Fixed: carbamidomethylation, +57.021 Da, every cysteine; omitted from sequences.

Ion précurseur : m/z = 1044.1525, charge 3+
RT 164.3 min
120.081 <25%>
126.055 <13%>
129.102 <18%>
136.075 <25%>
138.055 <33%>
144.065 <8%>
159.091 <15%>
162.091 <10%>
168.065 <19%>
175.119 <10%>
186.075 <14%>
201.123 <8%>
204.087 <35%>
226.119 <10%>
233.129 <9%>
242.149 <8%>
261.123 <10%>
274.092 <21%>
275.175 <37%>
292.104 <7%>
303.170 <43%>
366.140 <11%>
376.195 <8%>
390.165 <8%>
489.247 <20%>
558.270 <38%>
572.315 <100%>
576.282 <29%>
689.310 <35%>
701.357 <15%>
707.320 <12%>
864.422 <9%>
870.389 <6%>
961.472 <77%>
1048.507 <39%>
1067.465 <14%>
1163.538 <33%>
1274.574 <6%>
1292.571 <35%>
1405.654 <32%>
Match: [Delta:H(2)C(2)]-IYWSMYQSLQGNDLLEDSPYEPVNSR
Match confidence: probable
Not ruled out: none close
Error: -1.1 ppm | Share of listed intensity explained: 75% | Bonds covered: 15 of 25 | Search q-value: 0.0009 | Protein match: GDNF family receptor alpha-1 (GFRA1, P56159) | Observed mass: 3129.436 Da | Residues the ladder does not order: I1-Y2, Q7-L14, P22-V23, N24-S25
Interpreted peaks:
m/z 572.32: y5
m/z 961.47: y8
m/z 303.17: b2
m/z 1048.51: y9
m/z 558.27: b4-H2O
m/z 275.18: a2
m/z 1292.57: y11
m/z 689.31: b5-H2O
m/z 1163.54: y10
m/z 1405.65: y12
m/z 576.28: b4
m/z 136.08: immonium Y
m/z 489.25: b3
m/z 701.36: y6
m/z 159.09: immonium W
m/z 1067.47: b8-H2O
m/z 707.32: b5
m/z 175.12: y1
m/z 261.12: internal PY
m/z 864.42: y7
m/z 233.13: internal PY-CO
m/z 201.12: internal SL
m/z 376.20: y3
m/z 390.17: internal PYE
m/z 242.15: internal LQ
m/z 870.39: b6
m/z 1274.57: y11-H2O

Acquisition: Derived from Homo sapiens. Recorded for this sample: strain: LN308 glioblastoma cell line; material: conditioned medium (secretome); medium: serum-free DMEM; extract: ethanol-precipitated proteins, tryptic digest. Proteolysis was carried out with trypsin. Mass spectrometer: Q Exactive.